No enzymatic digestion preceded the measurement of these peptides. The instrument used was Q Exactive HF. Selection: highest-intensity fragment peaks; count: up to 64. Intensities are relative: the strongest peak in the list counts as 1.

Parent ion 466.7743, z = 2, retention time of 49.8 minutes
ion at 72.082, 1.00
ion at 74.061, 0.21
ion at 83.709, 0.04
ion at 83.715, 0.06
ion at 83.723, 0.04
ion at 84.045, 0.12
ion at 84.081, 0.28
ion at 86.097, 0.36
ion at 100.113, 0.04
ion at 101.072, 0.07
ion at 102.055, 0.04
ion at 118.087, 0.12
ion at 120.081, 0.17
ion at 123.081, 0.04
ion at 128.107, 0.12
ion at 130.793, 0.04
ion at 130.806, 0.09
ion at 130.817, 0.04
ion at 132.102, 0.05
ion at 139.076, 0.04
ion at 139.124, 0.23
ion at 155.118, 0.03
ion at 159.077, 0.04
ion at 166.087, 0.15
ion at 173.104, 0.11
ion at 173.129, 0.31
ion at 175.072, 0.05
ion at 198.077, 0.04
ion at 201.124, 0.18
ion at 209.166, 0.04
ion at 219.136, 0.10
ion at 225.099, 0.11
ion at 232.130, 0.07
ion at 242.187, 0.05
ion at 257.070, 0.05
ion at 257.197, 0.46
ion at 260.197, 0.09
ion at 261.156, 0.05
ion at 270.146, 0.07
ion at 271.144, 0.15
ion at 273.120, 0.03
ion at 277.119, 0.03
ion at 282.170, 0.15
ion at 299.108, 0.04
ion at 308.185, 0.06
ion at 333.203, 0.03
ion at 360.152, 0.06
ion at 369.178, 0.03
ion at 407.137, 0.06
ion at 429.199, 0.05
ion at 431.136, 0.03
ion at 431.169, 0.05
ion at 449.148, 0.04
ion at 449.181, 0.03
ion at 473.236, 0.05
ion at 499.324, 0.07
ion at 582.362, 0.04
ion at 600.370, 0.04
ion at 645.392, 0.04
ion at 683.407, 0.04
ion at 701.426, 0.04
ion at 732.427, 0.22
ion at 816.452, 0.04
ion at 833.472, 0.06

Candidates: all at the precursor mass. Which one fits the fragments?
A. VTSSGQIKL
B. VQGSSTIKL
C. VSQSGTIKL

The answer is A, VTSSGQIKL. Matching the b and y ions to the spectrum gives 6 for A, 3 for B and 3 for C.

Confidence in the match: firm
Fragment ions:
V immonium: 72.082
T immonium: 74.061
Q-NH3 immonium: 84.045
K-NH3 immonium: 84.081
L/I immonium: 86.097
Q immonium: 101.072
y_1: 132.102
a_2: 173.129
b_2: 201.124
y_2-H2O: 242.187
y_2: 260.197
b_3-H2O: 270.146
int(SGQ): 273.120
int(SSGQ): 360.152
y_6: 645.392
y_7: 732.427
y_8-NH3: 816.452
y_8: 833.472